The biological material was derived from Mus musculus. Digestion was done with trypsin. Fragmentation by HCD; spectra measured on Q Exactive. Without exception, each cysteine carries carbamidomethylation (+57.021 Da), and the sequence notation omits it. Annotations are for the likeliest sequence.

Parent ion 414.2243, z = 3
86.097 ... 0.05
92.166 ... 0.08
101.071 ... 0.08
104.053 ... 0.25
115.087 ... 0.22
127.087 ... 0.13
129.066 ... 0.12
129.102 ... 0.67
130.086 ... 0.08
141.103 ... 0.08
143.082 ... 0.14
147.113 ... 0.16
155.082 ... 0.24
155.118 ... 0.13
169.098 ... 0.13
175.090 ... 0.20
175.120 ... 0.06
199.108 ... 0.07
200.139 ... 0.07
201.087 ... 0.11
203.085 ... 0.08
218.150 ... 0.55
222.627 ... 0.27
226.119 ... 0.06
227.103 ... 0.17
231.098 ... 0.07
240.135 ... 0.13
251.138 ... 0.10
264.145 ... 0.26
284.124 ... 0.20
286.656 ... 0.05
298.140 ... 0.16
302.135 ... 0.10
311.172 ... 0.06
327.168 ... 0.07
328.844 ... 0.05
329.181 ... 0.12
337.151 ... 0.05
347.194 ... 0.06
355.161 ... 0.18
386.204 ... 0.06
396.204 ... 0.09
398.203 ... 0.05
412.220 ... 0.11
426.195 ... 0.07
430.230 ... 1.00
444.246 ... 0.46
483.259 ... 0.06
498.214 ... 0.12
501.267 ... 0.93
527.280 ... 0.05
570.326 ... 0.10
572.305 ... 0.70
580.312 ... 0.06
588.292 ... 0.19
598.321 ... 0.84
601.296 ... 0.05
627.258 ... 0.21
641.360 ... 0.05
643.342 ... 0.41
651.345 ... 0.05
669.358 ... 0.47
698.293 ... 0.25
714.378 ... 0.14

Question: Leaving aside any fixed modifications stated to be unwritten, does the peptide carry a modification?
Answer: No modifications to list.

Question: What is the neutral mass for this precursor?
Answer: 1239.651 Da, calculated as (m/z − 1.00728) × 3.

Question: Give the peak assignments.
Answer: 147.113 [y1] | 218.150 [y2] | 347.194 [y3] | 444.246 [y4] | 222.627 [y4++] | 501.267 [y5] | 251.138 [y5++] | 572.305 [y6] | 286.656 [y6++] | 643.342 [y7] | 714.378 [y8] | 430.230 [b4] | 527.280 [b5] | 264.145 [b5++] | 598.321 [b6] | 669.358 [b7] | 129.102 [y1-H2O] | 130.086 [y1-NH3] | 200.139 [y2-H2O] | 329.181 [y3-H2O] | 483.259 [y5-H2O] | 412.220 [b4-H2O] | 580.312 [b6-H2O] | 651.345 [b7-H2O] | 570.326 [a6] | 641.360 [a7] | 101.071 [int AG-CO] | 115.087 [int AA-CO] | 127.087 [int GP-CO] | 129.066 [int AG] | 141.103 [int AP-CO] | 143.082 [int AA] | 155.082 [int GP] | 169.098 [int AP] | 199.108 [int PE-CO] | 201.087 [int EA] | 226.119 [int AGP] | 227.103 [int PE] | 231.098 [int TE] | 240.135 [int APA] | 284.124 [int GPE] | 298.140 [int EAP] | 302.135 [int TEA] | 311.172 [int APAA] | 355.161 [int AGPE]

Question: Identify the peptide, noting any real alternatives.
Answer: KTEAPAAAGPEAK (prob. 0.99)

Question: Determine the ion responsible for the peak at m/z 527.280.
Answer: m/z: 527.280 | Ion: b5 | Description: the first 5 residues (KTEAP), charge 1+

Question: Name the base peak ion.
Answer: The annotation at m/z 430.230 is b4, which stands for the first 4 residues (KTEA), charge 1+.

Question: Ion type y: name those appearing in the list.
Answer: y1, y2, y3, y4, y5, y6, y7 and y8.

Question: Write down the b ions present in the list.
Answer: b4, b5, b6 and b7.